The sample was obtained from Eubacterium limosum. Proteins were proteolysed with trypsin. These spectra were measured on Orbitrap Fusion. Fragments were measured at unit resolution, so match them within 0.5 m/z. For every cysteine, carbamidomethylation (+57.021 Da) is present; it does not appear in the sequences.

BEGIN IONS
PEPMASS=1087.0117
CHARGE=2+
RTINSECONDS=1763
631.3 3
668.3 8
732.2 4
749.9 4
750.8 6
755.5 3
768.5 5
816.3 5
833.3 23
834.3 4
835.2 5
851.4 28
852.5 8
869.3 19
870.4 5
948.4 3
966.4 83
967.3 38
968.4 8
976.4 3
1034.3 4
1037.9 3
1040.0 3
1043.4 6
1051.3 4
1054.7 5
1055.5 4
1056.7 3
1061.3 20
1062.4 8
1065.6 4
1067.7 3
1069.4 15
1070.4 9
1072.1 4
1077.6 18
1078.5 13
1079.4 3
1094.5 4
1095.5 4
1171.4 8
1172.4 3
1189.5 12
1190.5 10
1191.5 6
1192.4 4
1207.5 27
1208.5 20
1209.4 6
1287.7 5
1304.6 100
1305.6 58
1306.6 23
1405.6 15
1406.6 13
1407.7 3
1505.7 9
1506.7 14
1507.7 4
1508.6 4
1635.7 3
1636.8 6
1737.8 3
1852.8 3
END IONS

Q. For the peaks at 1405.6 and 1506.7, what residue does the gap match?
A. The step is 101.1; threonine (T) has residue mass 101.0 and matches it.

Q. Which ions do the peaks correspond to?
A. y6 = 668.3, y8-H2O or b8-H2O = 851.4, b8 or y8 = 869.3, y9 or b9 = 966.4, b10-H2O = 1061.3, b10-H2O isotope = 1062.4, b10 = 1079.4, y10 = 1094.5, y10 isotope = 1095.5, y11-H2O or b11-H2O = 1189.5, b11 or y11 = 1207.5, y12 = 1304.6, y12 isotope = 1305.6, y13 = 1405.6, y13 isotope = 1406.6, b14 = 1505.7, y14 = 1506.7, y14 isotope = 1507.7, y15 = 1635.7, a16 = 1737.8, b17 = 1852.8

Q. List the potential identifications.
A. TGMFTETTPIQPNSPYSSSK (confidence 99%)

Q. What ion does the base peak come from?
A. m/z 1304.6 = y12; the last 12 residues (PIQPNSPYSSSK), charge 1+.